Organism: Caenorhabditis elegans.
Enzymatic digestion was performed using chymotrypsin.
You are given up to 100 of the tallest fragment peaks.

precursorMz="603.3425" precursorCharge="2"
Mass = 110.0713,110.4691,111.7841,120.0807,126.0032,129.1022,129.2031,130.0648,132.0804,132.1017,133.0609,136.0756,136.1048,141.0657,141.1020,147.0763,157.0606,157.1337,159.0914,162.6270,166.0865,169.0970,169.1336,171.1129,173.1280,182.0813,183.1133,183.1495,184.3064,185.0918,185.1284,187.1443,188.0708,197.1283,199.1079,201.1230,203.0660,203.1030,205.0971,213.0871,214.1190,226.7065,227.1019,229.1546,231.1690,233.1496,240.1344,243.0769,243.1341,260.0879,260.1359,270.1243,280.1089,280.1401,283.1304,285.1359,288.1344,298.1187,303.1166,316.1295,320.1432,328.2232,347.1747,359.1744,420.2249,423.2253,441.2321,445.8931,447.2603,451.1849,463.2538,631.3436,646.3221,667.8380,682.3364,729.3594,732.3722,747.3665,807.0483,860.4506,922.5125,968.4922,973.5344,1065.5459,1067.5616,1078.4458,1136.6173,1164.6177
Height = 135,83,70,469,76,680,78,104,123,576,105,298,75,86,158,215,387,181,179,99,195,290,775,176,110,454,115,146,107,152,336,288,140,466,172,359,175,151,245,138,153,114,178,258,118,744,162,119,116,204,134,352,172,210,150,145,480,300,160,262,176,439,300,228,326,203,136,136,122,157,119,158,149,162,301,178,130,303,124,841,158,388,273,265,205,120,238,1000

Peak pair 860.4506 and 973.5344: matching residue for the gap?
Here the gap is 113.0838, a match for leucine or isoleucine (L/I) with its residue mass of 113.0841.

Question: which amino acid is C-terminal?
Leucine or isoleucine, i.e. L/I.

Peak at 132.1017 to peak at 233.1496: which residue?
That is a gap of 101.0479, so it matches threonine (T) (residue mass 101.0477).

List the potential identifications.
KYQPETIITL (confidence 0.99)

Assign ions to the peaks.
y1 132.10, Imm-Y 136.08, y2 233.15, y3-H2O 328.22, b3 420.22, b5 646.32, b6-H2O 729.36, b6 747.37, b7 860.45, b8 973.53

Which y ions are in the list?
y1 and y2.

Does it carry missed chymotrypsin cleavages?
After Y2; 1 in total.